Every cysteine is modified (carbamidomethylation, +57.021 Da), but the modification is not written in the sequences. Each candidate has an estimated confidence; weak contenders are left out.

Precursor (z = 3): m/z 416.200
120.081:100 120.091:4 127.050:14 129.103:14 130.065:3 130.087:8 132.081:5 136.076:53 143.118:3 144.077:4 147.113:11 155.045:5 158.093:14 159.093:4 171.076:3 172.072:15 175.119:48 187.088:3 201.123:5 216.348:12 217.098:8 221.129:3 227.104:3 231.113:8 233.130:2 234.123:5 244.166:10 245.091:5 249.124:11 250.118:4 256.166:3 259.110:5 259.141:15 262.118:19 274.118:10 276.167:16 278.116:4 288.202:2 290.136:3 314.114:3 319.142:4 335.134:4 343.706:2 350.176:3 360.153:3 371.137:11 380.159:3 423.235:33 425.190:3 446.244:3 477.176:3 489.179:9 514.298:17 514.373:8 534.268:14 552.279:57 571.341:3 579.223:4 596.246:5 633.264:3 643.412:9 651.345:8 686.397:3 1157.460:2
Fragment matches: y1 +R (175.119) | y2 +T (276.167) | y3 +F (423.235) | y4 +E (552.279) | y5 +V (651.345) | b2 +GN (172.072) | b3 +F (319.142) | b5 +NY (596.246) | y1-NH3 (158.093) | y2-NH3 (259.141) | y4-H2O (534.268) | b2-NH3 (155.045) | b5-NH3 (579.223) | a2 (144.077) | internal-FT-CO (221.129) | internal-FT-H2O (231.113) | internal-NF-CO (234.123) | internal-FT (249.124) | internal-NY-CO (250.118) | internal-NF (262.118) | internal-NY (278.116) | imm(F) (120.081) | imm(Y) (136.076)
Peptide: GNFNYVEFTR
Certainty: 0.99
Mods: none
Elemental formula: C57H79N15O17
Calculated monoisotopic mass: 1245.5778 Da
Matched intensity: 66%
Bond coverage: 7 of 9
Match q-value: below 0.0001
From protein: Myosin regulatory light polypeptide 9 (Myl9, Q9CQ19)
Taxon: Mus musculus
Measured neutral mass: 1245.578 Da
Order not shown by the fragments: G1-N2, N4-Y5

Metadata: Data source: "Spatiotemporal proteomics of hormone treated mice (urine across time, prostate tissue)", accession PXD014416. Sample organism: Mus musculus. Sample details: material: prostate; treatment: untreated; time: 8 weeks. Cleavage enzyme: trypsin. Acquisition: HCD on Q Exactive.